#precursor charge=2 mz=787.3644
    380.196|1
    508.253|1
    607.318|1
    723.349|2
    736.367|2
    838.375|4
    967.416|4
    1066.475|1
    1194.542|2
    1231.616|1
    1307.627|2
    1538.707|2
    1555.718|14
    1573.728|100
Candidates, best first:
#1 EHLQVEN(+0.98)GFDTGAR | 90%
Mods: deamidation on N7
Elemental formula: C66H100N20O25
Precursor error: -1.7 ppm
Backbone bonds with an ion: 6 of 13
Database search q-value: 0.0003
Taxon: Phytophthora nicotianae
Order not shown by the fragments: E1-H2, G8-R14
Fragment matches:
b3	380.196
b4	508.253
b5	607.318
y7	723.349
b6	736.367
y8	838.375
y9	967.416
y10	1066.475
y11	1194.542
y12	1307.627
p	1573.728

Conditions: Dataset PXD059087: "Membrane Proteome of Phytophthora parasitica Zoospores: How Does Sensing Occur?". Sample organism: Phytophthora nicotianae. Experimental condition: material: zoospore flagella membrane fraction; time: zoospore stage; medium: V8 liquid medium, then 2% water agar for 7 days, zoospores released in water; extract: membrane-enriched (Mem-PER), SDS-PAGE gel band in-gel tryptic digest. The proteins had been digested by trypsin. MS/MS acquired on timsTOF Pro.